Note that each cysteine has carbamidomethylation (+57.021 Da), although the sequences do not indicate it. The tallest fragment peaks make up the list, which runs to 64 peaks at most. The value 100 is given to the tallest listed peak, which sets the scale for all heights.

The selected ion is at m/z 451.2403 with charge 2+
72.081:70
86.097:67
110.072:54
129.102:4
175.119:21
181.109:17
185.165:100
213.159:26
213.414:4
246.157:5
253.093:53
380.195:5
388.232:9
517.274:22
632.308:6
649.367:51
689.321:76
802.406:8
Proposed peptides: {"VLGDEAAAR": "99%"}
Formula: C37H64N12O14; Precursor mass error: -0.5 ppm; Share of listed intensity explained: 68%; Bonds covered: 6 of 8; Neutral mass: 900.466 Da; Order not fixed by the main ion series: G3-D4
Marked peaks:
72.081:70 "immonium V"
86.097:67 "immonium L/I"
110.072:54 "?"
129.102:4 "?"
175.119:21 "y_1"
181.109:17 "?"
185.165:100 "a_2"
213.159:26 "b_2"
213.414:4 "?"
246.157:5 "y_2"
253.093:53 "?"
380.195:5 "?"
388.232:9 "y_4"
517.274:22 "y_5"
632.308:6 "?"
649.367:51 "?"
689.321:76 "y_7"
802.406:8 "y_8"

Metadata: The sample under study is from Microbacterium sp. Experimental condition: strain: Viu2A. The protein sample was treated with trypsin for digestion. Acquired on Q Exactive HF.